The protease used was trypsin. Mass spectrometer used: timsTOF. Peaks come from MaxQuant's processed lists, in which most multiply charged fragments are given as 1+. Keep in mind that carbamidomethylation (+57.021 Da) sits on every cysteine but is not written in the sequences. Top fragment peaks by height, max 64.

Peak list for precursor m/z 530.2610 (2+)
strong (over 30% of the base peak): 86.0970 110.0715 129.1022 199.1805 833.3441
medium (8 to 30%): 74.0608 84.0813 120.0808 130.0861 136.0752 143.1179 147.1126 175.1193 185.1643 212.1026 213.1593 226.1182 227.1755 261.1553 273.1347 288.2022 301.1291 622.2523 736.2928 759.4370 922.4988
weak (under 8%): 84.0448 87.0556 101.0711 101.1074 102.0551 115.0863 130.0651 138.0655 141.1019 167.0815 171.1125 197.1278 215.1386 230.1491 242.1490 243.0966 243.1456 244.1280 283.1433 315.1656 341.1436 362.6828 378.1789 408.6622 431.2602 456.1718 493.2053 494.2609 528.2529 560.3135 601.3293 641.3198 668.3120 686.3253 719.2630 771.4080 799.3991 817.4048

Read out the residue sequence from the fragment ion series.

The precursor's neutral mass is 1058.507 Da, given m/z 530.2610 and charge 2+.

Here is the y series, read from the C-terminus and starting from water plus a proton (19.018):
y1 147.1126: +128.0948 = K
y3 378.1789: +231.0663 = tentatively A + C(+57.02), order unknown
y4 493.2053: +115.0264 = D
y5 622.2523: +129.0470 = E
y6 736.2928: +114.0405 = N
y7 833.3441: +97.0513 = P
Delta (MH+ - last y): 226.17 = tentatively L/I + L/I

So far the sequence reads [226.17]PNED[231.0663]K, with masses in place of the unread parts.

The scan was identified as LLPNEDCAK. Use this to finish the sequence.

Gap 226.17 -> LL (226.168)
Gap 231.0663 -> C[+57.0215]A (231.068)
The whole peptide comes to 1058.507 Da, against 1058.507 measured.

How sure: very high
Identified fragments: 84.04 (Imm-E-18), 84.08 (Imm-K-17), 86.10 (Imm-L/I), 87.06 (Imm-N), 101.11 (Imm-K), 102.06 (Imm-E), 129.10 (y1-18), 130.09 (y1-17), 147.11 (y1), 199.18 (a2), 212.10 (int PN), 227.18 (b2), 341.14 (int PNE), 378.18 (y3), 408.66 (y7-17(2+)), 456.17 (int PNED), 493.21 (y4), 622.25 (y5), 719.26 (y6-17), 736.29 (y6), 833.34 (y7)